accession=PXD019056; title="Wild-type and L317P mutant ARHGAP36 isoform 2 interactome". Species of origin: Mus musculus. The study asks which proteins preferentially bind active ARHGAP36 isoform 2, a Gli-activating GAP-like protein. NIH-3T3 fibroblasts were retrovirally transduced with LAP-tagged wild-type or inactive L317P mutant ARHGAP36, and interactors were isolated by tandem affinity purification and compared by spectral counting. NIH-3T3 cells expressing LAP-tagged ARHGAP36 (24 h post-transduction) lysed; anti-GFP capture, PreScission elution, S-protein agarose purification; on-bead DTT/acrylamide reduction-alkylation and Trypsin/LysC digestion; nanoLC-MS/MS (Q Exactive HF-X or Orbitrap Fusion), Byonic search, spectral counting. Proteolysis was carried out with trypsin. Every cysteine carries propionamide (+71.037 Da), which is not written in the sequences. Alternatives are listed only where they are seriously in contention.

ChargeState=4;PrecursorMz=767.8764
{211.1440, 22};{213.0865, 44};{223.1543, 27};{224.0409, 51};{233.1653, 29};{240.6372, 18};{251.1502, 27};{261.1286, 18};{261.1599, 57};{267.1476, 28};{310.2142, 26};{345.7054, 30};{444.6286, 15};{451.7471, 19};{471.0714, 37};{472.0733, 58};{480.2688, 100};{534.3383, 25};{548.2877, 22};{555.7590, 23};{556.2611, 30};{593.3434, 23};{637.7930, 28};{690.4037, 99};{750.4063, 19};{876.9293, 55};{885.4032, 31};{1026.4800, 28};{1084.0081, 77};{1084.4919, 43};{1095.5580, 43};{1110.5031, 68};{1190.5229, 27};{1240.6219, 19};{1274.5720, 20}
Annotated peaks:
480.2688 → y4
690.4037 → y6
1084.0081 → b20^2
876.9293 → b16^2
345.7054 → y6^2
1026.4800 → b19^2
593.3434 → y5
451.7471 → y8^2
240.6372 → y4^2
Sequence: [Gln->pyro-Glu]-QLSIDTRPFRPASEGNPSDDPDPLPAHR
Estimated probability: 0.60
Also possible: something else [0.40]
Measured neutral mass: 3067.476 Da